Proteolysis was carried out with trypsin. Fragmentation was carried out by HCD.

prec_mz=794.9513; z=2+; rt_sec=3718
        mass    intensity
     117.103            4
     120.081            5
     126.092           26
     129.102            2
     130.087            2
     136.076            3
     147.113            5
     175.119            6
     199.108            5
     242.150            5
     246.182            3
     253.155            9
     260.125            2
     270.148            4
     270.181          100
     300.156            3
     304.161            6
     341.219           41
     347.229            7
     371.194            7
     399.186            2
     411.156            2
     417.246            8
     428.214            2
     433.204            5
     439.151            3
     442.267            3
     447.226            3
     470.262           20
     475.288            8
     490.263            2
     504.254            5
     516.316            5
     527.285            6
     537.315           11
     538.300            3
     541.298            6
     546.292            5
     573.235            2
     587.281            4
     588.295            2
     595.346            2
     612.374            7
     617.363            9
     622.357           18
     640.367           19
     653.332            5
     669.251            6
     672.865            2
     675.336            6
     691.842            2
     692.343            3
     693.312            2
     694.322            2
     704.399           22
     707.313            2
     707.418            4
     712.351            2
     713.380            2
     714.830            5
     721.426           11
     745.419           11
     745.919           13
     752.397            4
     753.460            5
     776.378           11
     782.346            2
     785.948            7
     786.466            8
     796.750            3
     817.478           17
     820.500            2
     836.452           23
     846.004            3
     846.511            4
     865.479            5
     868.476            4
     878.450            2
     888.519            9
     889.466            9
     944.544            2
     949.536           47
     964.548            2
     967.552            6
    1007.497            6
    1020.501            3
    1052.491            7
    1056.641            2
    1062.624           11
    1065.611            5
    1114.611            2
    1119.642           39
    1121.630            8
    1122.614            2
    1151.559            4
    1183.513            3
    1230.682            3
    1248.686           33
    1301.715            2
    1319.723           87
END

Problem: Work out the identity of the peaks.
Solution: 120.081 (imm F) | 129.102 (y1-H2O+) | 130.087 (y1-NH3+) | 147.113 (y1+) | 246.182 (y2+) | 253.155 (b2-NH3+) | 270.181 (b2+) | 300.156 (int. EGI) | 341.219 (b3+) | 347.229 (y3+) | 371.194 (int. AEGI) | 442.267 (a4+) | 470.262 (b4+) | 475.288 (y4+) | 527.285 (b5+) | 612.374 (a6+) | 622.357 (y5+) | 640.367 (b6+) | 704.399 (y6-NH3+) | 713.380 (b13-NH3++) | 721.426 (y6+) | 785.948 (precursor-H2O++) | 836.452 (y7+) | 868.476 (b8+) | 949.536 (y8+) | 967.552 (b9+) | 1062.624 (y9+) | 1114.611 (b10+) | 1119.642 (y10+) | 1230.682 (y11-H2O+) | 1248.686 (y11+) | 1301.715 (y12-H2O+) | 1319.723 (y12+)

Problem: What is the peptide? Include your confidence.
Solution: [Acetyl]-VKAEGILDVFQTVK - 0.98

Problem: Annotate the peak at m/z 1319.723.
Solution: The identity of the m/z 1319.723 peak is y12+: the last 12 residues (AEGILDVFQTVK), charge 1+.

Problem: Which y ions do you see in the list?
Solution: y1, y2, y3, y4, y5, y6, y7, y8, y9, y10, y11 and y12.

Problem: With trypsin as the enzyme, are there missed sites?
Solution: Missed sites: 1, after K2.

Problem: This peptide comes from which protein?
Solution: Receptor-type tyrosine-protein phosphatase alpha (PTPRA, P18433), residues 752 to 765.